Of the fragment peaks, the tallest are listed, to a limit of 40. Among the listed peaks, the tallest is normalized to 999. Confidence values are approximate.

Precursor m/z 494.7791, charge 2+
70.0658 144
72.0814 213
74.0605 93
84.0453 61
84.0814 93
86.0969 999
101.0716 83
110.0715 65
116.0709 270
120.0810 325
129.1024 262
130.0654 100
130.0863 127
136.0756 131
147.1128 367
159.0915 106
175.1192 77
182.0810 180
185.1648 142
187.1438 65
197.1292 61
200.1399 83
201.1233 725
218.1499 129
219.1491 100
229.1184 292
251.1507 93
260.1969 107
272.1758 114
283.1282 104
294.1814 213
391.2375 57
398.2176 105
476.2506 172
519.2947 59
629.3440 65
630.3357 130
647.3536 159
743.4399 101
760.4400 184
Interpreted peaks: y(1) 147.1128; y(2) 260.1969; y(3) 391.2375; y(4) 519.2947; y(5) 647.3536; y(6) 760.4400; b(2) 229.1184; y(1)-H2O 129.1024; y(1)-NH3 130.0863; a(2) 201.1233; immonium Q-NH3 84.0453; immonium K-NH3 84.0814; immonium L/I 86.0969; immonium Q 101.0716
Best match: DLIQQMLK
Est. probability: 99%
Mods: none | Calculated monoisotopic mass: 987.5423 Da | Precursor mass error: +1.4 ppm | Intensity explained: 51% | Bond coverage: 6 of 7 | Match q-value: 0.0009 | Organism: Psylliodes chrysocephalus | Neutral mass: 987.544 Da | Order not fixed by the main ion series: D1-L2

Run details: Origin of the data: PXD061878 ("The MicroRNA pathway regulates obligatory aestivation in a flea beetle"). The sample derives from Psylliodes chrysocephalus. Sample details: material: whole body, adult females (pool of 4). Peptides were produced with trypsin as the protease. Instrument: Q Exactive (fragmentation by HCD).